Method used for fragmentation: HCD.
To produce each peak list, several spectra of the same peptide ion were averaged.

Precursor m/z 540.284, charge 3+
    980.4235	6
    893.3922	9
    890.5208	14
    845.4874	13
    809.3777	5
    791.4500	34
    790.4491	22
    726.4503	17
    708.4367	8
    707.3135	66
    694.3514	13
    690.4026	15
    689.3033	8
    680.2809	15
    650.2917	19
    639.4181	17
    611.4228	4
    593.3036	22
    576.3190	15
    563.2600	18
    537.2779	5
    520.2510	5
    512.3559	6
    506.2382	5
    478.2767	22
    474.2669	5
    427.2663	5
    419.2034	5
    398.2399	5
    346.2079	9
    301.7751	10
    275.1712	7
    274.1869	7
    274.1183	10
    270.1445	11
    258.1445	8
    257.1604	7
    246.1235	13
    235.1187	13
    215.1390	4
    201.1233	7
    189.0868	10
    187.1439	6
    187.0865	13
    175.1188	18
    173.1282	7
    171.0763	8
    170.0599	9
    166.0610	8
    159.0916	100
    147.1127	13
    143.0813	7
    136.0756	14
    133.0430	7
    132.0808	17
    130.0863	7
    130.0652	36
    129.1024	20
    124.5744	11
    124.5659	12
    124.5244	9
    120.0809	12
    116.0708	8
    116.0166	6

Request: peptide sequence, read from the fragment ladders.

Precursor m/z 540.284 at 3+ works out to 1617.830 Da neutral mass.

y-ion series, C-terminus onward, starting at 19.018 (water plus a proton):
y1 147.1127: +128.0949 = K
y2 275.1712: +128.0585 = Q
y3 346.2079: +71.0367 = A
y ion 506.2382: +160.0303 = a gap, perhaps C + G
y ion 563.2600: +57.0218 = G
y ion 650.2917: +87.0317 = S
y ion 707.3135: +57.0218 = G
y ion 893.3922: +186.0787 = W
y ion 980.4235: +87.0313 = S
From the last y ion to the whole peptide (MH+): 638.41 = a gap, not read here

Here is the b series, read from the N-terminus and starting from a proton (1.007):
b ion 427.2663: +426.2590 = a gap, not read here
b ion 639.4181: +212.1518 = a gap, perhaps L/I + V
b ion 726.4503: +87.0322 = S

Sequence with mass gaps: (426.2590 Da)(212.1518 Da)SWGSG(160.0303 Da)AQK.

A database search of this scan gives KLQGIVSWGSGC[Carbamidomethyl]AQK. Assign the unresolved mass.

- KLQG: calculated 426.259, observed 426.2590
- IV: calculated 212.152, observed 212.1518
- C[Carbamidomethyl]: calculated 160.031, observed 160.0303
Its calculated mass is 1617.830 Da, and the precursor gives 1617.830.

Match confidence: 99%
Marked peaks: y1-H2O at 129.1024, y1-NH3 at 130.0863, immonium C(cam) at 133.0430, y1 at 147.1127, immonium W at 159.0916, y2-H2O at 257.1604, y2-NH3 at 258.1445, y2 at 275.1712, y3 at 346.2079, int. QGIV at 398.2399, b4 at 427.2663, y4 at 506.2382, y5 at 563.2600, a6 at 611.4228, b6 at 639.4181, y6 at 650.2917, y7-H2O at 689.3033, y7 at 707.3135, b7-H2O at 708.4367, b7 at 726.4503, y8 at 893.3922, y9 at 980.4235